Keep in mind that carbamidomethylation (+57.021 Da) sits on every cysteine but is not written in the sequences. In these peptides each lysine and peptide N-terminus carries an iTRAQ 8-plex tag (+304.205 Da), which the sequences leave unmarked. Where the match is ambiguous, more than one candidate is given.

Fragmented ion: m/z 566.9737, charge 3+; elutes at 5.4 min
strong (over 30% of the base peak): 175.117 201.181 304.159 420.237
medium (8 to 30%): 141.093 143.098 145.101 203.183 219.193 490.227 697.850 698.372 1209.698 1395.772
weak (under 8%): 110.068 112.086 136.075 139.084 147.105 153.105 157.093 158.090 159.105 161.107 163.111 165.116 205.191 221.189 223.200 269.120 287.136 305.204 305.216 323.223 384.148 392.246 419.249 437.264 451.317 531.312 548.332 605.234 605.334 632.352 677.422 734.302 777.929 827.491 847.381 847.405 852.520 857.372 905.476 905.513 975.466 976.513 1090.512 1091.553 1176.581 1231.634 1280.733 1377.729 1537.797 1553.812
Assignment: DKLEDADER, 99%
Monoisotopic mass: 1697.9046 Da; Precursor error: -3.1 ppm; Explained intensity: 46%; Precursor neutral mass: 1697.899 Da; Order not shown by the fragments: E4-D5
Annotated peaks:
| m/z | ion |
|---|---|
| 304.159 | y2 |
| 420.237 | b1 |
| 175.117 | y1 |
| 698.372 | b7^2+ |
| 490.227 | y4 |
| 1395.772 | b7 |
| 1209.698 | b5 |
| 287.136 | y2-17 |
| 158.090 | y1-17 |
| 734.302 | y6 |
| 847.381 | y7 |
| 305.216 | tag ion |
| 392.246 | a1 |
| 112.086 | Imm-R-17 |
| 1377.729 | b7-18 |
| 632.352 | b6-17^2+ |
| 1280.733 | b6 |

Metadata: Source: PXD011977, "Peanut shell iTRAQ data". Sample: Arachis hypogaea. Digestion of the proteins employed trypsin. Acquisition was done on TripleTOF 5600.